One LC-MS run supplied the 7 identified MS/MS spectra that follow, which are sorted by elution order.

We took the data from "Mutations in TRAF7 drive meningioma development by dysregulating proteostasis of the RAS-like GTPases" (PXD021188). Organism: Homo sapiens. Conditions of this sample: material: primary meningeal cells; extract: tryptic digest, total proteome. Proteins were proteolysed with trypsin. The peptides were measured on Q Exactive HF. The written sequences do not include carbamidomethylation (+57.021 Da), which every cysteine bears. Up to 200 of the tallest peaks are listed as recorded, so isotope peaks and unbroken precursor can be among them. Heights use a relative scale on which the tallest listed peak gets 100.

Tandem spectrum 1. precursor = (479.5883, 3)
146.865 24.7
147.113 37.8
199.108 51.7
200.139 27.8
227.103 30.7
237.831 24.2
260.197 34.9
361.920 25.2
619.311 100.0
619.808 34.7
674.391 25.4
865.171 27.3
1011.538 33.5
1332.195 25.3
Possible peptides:
1. AKPEEAHREELK, probability 0.90
Precursor error: +0.8 ppm | Explained intensity: 75% | Neutral mass: 1435.743 Da
Peak identities:
147.113 y_1
199.108 internal PE-CO
200.139 b_2
227.103 internal PE
260.197 y_2
619.311 y_10²⁺
619.808 y_10²⁺ 13C
674.391 y_5
1011.538 y_8

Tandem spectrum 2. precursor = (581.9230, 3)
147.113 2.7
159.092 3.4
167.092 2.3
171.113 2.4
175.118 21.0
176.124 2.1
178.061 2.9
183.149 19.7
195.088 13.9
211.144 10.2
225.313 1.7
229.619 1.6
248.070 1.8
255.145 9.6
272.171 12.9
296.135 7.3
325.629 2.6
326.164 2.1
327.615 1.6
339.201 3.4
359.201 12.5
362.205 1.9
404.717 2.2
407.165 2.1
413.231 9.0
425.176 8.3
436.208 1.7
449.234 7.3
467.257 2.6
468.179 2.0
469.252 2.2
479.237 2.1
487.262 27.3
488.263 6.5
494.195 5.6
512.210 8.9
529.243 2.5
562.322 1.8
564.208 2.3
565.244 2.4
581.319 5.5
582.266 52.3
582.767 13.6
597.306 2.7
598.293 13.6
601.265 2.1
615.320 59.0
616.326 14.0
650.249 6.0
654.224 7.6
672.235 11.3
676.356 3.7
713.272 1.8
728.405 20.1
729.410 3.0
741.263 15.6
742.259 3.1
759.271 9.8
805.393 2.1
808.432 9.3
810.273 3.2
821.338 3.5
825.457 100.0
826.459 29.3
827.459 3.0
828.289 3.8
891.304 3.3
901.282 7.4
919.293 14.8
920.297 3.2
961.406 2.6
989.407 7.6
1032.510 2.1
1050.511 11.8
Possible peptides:
1. GHTESCSCPLQQSPR, probability 0.99
Precursor error: +0.4 ppm | Explained intensity: 76% | Neutral mass: 1742.747 Da
Peak identities:
167.092 a_2
175.118 y_1
176.124 y_1 13C
183.149 internal PL-CO
195.088 b_2
211.144 internal PL
248.070 internal SC
255.145 y_2-NH3
272.171 y_2
296.135 b_3
327.615 b_6-H2O²⁺
339.201 internal PLQ
359.201 y_3
404.717 y_7-NH3²⁺
407.165 b_4-H2O
413.231 y_7²⁺
425.176 b_4
467.257 internal PLQQ
469.252 y_4-H2O
487.262 y_4
488.263 y_4 13C
494.195 b_5-H2O
512.210 b_5
597.306 y_5-H2O
598.293 y_5-NH3
615.320 y_5
616.326 y_5 13C
654.224 b_6-H2O
672.235 b_6
728.405 y_6
729.410 y_6 13C
741.263 b_7-H2O
742.259 b_7-H2O 13C
759.271 b_7
808.432 y_7-NH3
825.457 y_7
826.459 y_7 13C
827.459 y_7 13C2
891.304 a_8
901.282 b_8-H2O
919.293 b_8
920.297 b_8 13C

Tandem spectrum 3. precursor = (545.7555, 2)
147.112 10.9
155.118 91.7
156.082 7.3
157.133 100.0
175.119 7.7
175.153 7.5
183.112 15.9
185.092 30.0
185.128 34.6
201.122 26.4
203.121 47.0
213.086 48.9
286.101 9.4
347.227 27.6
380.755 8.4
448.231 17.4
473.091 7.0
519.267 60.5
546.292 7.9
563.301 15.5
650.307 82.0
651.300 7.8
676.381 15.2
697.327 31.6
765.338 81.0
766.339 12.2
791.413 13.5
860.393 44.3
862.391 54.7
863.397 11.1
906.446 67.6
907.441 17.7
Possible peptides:
1. LDPDMALCR, probability 0.99
Precursor error: +1.6 ppm | Explained intensity: 35% | Neutral mass: 1089.496 Da
Peak identities:
175.119 y_1
201.122 a_2
448.231 y_3
519.267 y_4
650.307 y_5
765.338 y_6
766.339 y_6 13C
862.391 y_7
863.397 y_7 13C

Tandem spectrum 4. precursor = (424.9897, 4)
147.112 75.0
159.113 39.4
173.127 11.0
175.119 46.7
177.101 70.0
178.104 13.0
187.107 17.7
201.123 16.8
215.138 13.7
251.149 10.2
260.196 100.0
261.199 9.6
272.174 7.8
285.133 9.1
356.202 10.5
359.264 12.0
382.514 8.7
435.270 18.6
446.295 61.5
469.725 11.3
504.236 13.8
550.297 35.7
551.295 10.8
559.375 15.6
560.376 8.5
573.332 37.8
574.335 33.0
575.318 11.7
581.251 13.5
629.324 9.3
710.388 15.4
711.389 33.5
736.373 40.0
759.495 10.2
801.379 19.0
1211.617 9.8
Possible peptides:
1. GDVREPFHSILSVLK, probability 0.99
Precursor error: -0.7 ppm | Explained intensity: 50% | Neutral mass: 1695.930 Da
Peak identities:
147.112 y_1
159.113 internal SV-CO
173.127 internal SI-CO
187.107 internal SV
201.123 internal SI
215.138 y_4-NH3²⁺
260.196 y_2
261.199 y_2 13C
285.133 internal FH
359.264 y_3
446.295 y_4
469.725 b_8²⁺
504.236 b_9-H2O²⁺
559.375 y_5
560.376 y_5 13C
759.495 y_7
801.379 b_7

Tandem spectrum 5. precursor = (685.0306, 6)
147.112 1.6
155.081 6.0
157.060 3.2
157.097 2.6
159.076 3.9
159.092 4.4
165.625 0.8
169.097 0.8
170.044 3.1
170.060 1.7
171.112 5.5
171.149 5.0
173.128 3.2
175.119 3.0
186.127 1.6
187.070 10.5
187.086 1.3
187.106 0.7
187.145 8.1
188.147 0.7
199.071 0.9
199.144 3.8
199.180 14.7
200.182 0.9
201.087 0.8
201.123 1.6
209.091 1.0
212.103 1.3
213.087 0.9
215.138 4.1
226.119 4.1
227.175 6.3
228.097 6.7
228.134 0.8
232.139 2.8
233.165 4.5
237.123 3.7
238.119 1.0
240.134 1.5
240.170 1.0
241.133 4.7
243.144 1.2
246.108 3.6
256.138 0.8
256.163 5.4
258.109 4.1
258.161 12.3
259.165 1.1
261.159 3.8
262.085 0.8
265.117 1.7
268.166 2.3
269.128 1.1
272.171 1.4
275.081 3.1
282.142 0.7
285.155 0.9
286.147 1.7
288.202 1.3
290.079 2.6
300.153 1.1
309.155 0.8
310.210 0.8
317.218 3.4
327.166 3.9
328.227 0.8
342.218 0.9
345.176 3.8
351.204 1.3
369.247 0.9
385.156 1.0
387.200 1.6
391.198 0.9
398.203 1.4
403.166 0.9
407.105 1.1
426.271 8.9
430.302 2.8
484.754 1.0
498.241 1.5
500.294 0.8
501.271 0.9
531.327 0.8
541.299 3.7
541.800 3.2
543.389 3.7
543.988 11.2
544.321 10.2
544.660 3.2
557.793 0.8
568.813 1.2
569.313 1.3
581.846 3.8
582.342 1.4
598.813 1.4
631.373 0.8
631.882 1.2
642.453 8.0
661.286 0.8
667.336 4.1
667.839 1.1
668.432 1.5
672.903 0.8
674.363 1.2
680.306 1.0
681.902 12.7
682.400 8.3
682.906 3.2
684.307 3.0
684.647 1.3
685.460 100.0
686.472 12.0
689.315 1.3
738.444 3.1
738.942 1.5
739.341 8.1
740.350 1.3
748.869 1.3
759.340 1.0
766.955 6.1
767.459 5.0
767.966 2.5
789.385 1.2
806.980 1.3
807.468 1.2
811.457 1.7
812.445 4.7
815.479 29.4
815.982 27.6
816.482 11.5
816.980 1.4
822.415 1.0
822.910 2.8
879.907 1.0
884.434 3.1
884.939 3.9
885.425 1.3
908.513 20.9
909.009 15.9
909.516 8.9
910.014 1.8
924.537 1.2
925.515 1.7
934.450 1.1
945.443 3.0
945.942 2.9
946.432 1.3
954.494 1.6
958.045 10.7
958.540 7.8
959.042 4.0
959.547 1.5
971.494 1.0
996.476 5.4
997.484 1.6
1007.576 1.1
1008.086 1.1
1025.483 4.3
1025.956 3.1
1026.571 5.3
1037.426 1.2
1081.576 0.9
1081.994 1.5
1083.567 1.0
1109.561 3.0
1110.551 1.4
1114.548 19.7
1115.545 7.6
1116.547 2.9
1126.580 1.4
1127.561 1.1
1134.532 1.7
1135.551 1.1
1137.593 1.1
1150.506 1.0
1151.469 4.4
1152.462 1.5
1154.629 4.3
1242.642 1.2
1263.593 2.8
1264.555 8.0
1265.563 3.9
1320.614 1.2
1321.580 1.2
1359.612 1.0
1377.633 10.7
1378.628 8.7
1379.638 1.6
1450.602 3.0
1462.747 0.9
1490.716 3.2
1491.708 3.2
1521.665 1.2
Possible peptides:
1. ILTVEDHYYEGGIGEAVSSAVVGEPGITVTHLAVNRVPR, probability 0.90
Precursor error: +2.9 ppm | Explained intensity: 41% | Neutral mass: 4104.140 Da
Peak identities:
175.119 y_1
186.127 y_3²⁺
199.180 a_2
200.182 a_2 13C
227.175 b_2
228.097 internal SSA-H2O
228.134 internal GGI
246.108 internal SSA
256.163 internal VVG
258.109 internal GEA
268.166 internal PGI
272.171 y_2
285.155 internal AVN
300.153 internal IGE
310.210 b_3-H2O
328.227 b_3
345.176 internal AVSS
531.327 y_9²⁺
543.988 y_15³⁺
544.321 y_15³⁺ 13C
544.660 y_15³⁺ 13C2
581.846 y_10²⁺
631.373 y_11²⁺
672.903 y_12-H2O²⁺
680.306 b_12-H2O²⁺
681.902 y_12²⁺
682.400 y_12²⁺ 13C
682.906 y_12²⁺ 13C2
689.315 b_12²⁺
738.444 y_13²⁺
738.942 y_13²⁺ 13C
766.955 y_14²⁺
767.459 y_14²⁺ 13C
767.966 y_14²⁺ 13C2
806.980 y_15-NH3²⁺
815.479 y_15²⁺
815.982 y_15²⁺ 13C
816.482 y_15²⁺ 13C2
816.980 y_15²⁺ 13C3
908.513 y_17²⁺
909.009 y_17²⁺ 13C
909.516 y_17²⁺ 13C2
910.014 y_17²⁺ 13C3
958.045 y_18²⁺
958.540 y_18²⁺ 13C
959.042 y_18²⁺ 13C2
959.547 y_18²⁺ 13C3
971.494 b_8
1007.576 y_19²⁺
1008.086 y_19²⁺ 13C
1134.532 b_9
1263.593 b_10
1320.614 b_11
1359.612 b_12-H2O
1377.633 b_12
1378.628 b_12 13C
1379.638 b_12 13C2
1490.716 b_13
1491.708 b_13 13C

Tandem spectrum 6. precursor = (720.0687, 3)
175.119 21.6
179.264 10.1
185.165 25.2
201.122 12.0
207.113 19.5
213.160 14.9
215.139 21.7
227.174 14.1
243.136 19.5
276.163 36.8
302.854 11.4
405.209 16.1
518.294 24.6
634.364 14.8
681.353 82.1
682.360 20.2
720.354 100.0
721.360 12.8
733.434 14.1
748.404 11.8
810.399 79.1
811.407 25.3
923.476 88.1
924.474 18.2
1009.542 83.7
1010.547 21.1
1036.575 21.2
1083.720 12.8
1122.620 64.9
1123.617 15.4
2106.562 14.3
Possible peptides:
1. VLAVNHVFEIILEYLETR, probability 0.99
Precursor error: +0.4 ppm | Explained intensity: 78% | Neutral mass: 2157.184 Da
Peak identities:
175.119 y_1
185.165 a_2
213.160 b_2
215.139 internal EI-CO
227.174 internal II
243.136 internal EI
276.163 y_2
405.209 y_3
518.294 y_4
634.364 b_6
681.353 y_5
682.360 y_5 13C
733.434 b_7
810.399 y_6
811.407 y_6 13C
923.476 y_7
924.474 y_7 13C
1009.542 b_9
1010.547 b_9 13C
1036.575 y_8
1122.620 b_10
1123.617 b_10 13C

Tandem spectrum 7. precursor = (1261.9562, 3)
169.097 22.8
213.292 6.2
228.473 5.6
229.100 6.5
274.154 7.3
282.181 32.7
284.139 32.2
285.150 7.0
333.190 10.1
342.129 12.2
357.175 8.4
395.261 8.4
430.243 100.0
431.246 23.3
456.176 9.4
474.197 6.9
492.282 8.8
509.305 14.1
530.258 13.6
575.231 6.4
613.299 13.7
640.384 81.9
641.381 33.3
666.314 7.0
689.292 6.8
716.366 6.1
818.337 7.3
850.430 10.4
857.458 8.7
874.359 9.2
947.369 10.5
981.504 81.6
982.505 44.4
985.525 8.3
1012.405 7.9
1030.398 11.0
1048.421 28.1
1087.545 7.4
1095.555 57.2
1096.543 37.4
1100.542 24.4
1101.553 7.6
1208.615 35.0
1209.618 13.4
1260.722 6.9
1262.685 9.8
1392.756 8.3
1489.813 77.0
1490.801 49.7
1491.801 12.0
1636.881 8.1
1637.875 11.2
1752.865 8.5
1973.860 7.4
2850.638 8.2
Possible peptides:
1. SSPMASGAEETPGFLDTLLQDFPALLNPEDPLPWK, probability 0.90
Precursor error: +2.1 ppm | Explained intensity: 69% | Neutral mass: 3782.847 Da
Peak identities:
169.097 internal PA
229.100 internal PM
282.181 internal PAL
284.139 internal PW
333.190 y_2
342.129 internal PED
357.175 internal LQD
430.243 y_3
431.246 y_3 13C
474.197 b_5
509.305 internal PALLN
530.258 internal PGFLD
640.384 y_5
689.292 b_8
818.337 b_9
947.369 b_10
981.504 y_8
982.505 y_8 13C
1030.398 b_11-H2O
1048.421 b_11
1095.555 y_9
1208.615 y_10
1209.618 y_10 13C
1392.756 y_12
1489.813 y_13
1636.881 y_14
1637.875 y_14 13C